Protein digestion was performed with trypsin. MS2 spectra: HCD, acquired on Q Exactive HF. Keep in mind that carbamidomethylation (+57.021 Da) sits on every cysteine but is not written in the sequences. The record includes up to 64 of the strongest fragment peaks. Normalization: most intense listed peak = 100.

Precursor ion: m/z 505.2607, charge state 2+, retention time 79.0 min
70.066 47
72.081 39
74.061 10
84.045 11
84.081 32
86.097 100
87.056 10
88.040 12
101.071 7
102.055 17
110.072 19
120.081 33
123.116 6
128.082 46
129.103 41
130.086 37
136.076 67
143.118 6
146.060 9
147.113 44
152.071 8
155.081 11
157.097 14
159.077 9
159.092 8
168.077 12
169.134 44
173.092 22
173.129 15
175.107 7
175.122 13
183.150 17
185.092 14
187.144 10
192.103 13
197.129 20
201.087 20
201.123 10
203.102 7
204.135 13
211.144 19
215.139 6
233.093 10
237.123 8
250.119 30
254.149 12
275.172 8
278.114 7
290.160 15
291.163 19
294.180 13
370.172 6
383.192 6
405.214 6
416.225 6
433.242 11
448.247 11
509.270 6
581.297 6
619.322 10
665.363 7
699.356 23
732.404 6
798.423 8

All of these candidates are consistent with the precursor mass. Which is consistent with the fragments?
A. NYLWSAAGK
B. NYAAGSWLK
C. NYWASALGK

A, sequence NYLWSAAGK.

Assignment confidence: 99%
What each peak is: 84.081 [imm(K-17)], 86.097 [imm(L/I)], 87.056 [a1], 129.103 [y1-18], 130.086 [y1-17], 136.076 [imm(Y)], 147.113 [y1], 159.092 [imm(W)], 204.135 [y2], 250.119 [a2], 275.172 [y3], 278.114 [b2], 433.242 [y5], 619.322 [y6], 732.404 [y7]